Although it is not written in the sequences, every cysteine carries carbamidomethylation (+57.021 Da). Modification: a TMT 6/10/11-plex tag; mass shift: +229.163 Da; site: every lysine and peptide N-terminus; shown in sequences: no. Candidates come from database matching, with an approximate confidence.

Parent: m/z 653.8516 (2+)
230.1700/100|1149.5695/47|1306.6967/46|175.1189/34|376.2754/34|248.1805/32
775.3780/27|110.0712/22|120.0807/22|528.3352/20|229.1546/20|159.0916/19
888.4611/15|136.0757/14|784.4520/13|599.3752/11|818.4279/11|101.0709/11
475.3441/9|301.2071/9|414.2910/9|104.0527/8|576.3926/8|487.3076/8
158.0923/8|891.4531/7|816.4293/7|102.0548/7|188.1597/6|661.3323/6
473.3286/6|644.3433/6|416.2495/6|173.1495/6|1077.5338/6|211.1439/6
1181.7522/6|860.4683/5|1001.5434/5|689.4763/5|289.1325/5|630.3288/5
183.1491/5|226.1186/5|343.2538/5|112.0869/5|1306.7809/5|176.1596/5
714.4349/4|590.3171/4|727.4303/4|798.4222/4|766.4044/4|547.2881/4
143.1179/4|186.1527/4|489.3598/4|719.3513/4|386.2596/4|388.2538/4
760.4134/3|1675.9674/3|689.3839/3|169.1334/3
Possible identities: {"WMNNLLMR": "near certain"}
PTMs: only the fixed ones
Elemental formula: C55[13C]4H96N15[15N]O13S2
Precursor mass error: -0.2 ppm
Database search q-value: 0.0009
Precursor neutral mass: 1305.689 Da
Fragment matches:
230.1700/100 tag ion|1149.5695/47 ?|1306.6967/46 parent+|175.1189/34 y1+|376.2754/34 ?|248.1805/32 ?
775.3780/27 b4+|110.0712/22 ?|120.0807/22 ?|528.3352/20 ?|229.1546/20 ?|159.0916/19 W immonium
888.4611/15 b5+|136.0757/14 ?|784.4520/13 ?|599.3752/11 ?|818.4279/11 ?|101.0709/11 ?
475.3441/9 ?|301.2071/9 ?|414.2910/9 ?|104.0527/8 M immonium|576.3926/8 ?|487.3076/8 ?
158.0923/8 y1-NH3+|891.4531/7 y7+|816.4293/7 ?|102.0548/7 ?|188.1597/6 ?|661.3323/6 b3+
473.3286/6 ?|644.3433/6 ?|416.2495/6 b1+|173.1495/6 ?|1077.5338/6 ?|211.1439/6 ?
1181.7522/6 ?|860.4683/5 a5+|1001.5434/5 b6+|689.4763/5 ?|289.1325/5 y2-NH3+|630.3288/5 ?
183.1491/5 ?|226.1186/5 ?|343.2538/5 ?|112.0869/5 R-NH3 immonium|1306.7809/5 ?|176.1596/5 ?
714.4349/4 ?|590.3171/4 ?|727.4303/4 ?|798.4222/4 ?|766.4044/4 ?|547.2881/4 b2+
143.1179/4 ?|186.1527/4 ?|489.3598/4 ?|719.3513/4 ?|386.2596/4 ?|388.2538/4 a1+
760.4134/3 y6+|1675.9674/3 ?|689.3839/3 ?|169.1334/3 ?

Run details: Organism of origin: Homo sapiens. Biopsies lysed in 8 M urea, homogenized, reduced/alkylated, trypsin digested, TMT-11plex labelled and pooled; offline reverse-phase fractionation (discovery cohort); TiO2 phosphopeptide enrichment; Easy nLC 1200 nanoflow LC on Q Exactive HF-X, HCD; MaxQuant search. Digestion: trypsin. The instrument was Q Exactive HF-X. Fragments with a clear isotope pattern were recalculated as singly charged ions.